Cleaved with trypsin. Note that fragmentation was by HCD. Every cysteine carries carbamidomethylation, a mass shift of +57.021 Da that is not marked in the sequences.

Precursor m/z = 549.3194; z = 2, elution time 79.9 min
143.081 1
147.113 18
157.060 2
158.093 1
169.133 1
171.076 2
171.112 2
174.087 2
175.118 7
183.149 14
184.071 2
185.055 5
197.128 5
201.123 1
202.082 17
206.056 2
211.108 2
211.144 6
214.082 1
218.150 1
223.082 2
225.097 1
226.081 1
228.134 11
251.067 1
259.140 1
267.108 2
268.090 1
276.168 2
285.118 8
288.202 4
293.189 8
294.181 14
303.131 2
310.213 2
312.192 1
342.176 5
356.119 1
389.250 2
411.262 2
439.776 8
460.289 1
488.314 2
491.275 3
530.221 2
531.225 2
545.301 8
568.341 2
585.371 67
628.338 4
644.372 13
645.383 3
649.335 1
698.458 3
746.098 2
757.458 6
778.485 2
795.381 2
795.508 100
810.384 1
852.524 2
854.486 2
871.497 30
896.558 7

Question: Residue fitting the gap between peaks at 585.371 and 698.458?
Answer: The gap comes to 113.087. The residue that fits is leucine or isoleucine (L/I), residue mass 113.084.

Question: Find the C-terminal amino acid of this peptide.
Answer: Arginine, R.

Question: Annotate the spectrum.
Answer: {"y1-NH3+": 158.093, "int(PV-CO)": 169.133, "a2+": 174.087, "y1+": 175.118, "int(PI-CO)": 183.149, "b2-H2O+": 184.071, "b2-NH3+": 185.055, "int(PV)": 197.128, "b2+": 202.082, "int(PI)": 211.144, "y2-NH3+": 259.140, "y2+": 276.168, "b3-H2O+": 285.118, "y5++": 293.189, "int(TPI-H2O)": 294.181, "b3+": 303.131, "int(IPV)": 310.213, "int(TPI)": 312.192, "y3+": 389.250, "int(PVIT)": 411.262, "y8-H2O++": 439.776, "y4+": 488.314, "y5-NH3+": 568.341, "y5+": 585.371, "y6+": 698.458, "y7-NH3+": 778.485, "y7+": 795.508, "y8+": 896.558}

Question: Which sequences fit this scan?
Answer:
#1 NSTPIPVITR	firm, 99%
Probable co-eluting peptide: VQNIVQELR, 2+, precursor 549.82. Ions: b2+ 228.134, y2+ 288.202, b3+ 342.176, y4+ 545.301, y5+ 644.372, y6+ 757.458, y7+ 871.497